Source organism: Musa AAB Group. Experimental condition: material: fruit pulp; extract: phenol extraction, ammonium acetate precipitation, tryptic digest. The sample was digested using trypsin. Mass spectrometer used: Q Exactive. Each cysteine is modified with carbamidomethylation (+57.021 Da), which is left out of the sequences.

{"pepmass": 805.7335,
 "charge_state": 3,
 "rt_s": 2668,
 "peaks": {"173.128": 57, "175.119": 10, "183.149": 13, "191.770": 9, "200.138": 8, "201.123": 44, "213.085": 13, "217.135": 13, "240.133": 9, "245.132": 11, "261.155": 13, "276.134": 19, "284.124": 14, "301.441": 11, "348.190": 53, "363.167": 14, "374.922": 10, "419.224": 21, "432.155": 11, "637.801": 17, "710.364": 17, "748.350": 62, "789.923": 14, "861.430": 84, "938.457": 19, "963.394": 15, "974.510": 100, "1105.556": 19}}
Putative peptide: TVFQAYIDAAETMLIDDVASNK
Certainty: 0.90
Not ruled out: n/a
Calculated monoisotopic mass: 2414.1675 Da; Share of listed intensity explained: 76%; Cleavages seen: 9 of 21; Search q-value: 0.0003; Measured neutral mass: 2414.179 Da
Fragment matches:
173.128,a2
201.123,b2
217.135,int(ML-CO)
245.132,int(ML)
261.155,y2
276.134,int(FQ)
348.190,b3
363.167,int(QAY)
419.224,y4
748.350,y7
861.430,y8
938.457,b8
974.510,y9
1105.556,y10